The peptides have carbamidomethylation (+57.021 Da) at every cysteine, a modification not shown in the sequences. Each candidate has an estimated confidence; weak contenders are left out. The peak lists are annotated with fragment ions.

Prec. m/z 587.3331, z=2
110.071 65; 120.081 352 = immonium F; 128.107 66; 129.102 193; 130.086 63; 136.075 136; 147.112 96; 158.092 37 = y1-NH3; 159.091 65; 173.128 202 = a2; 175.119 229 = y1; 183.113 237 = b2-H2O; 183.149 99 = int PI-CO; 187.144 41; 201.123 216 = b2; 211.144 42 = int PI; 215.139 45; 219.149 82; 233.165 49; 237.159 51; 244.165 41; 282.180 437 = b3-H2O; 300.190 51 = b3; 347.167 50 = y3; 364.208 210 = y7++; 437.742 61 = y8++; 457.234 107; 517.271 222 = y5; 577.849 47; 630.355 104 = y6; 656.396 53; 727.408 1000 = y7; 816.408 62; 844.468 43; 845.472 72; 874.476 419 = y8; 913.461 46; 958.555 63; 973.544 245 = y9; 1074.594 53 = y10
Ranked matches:
#1 VTVFPIGIGDR - secure, 99%
Formula: C54H88N14O15
Calculated mass: 1172.6554 Da
Error: -3.2 ppm
Intensity explained: 74%
Bonds covered: 8 of 10
Protein match: von Willebrand factor (VWF, P04275)
Location: 1820-1830
Organism: Homo sapiens

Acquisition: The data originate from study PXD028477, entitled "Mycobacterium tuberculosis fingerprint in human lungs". Organisms in this study: Homo sapiens and Mycobacterium tuberculosis H37Rv. Sample conditions: material: exhaled breath condensate; extract: total protein, trypsin digest. The protease used was trypsin. Measurements were performed with Q Exactive HF-X as the instrument.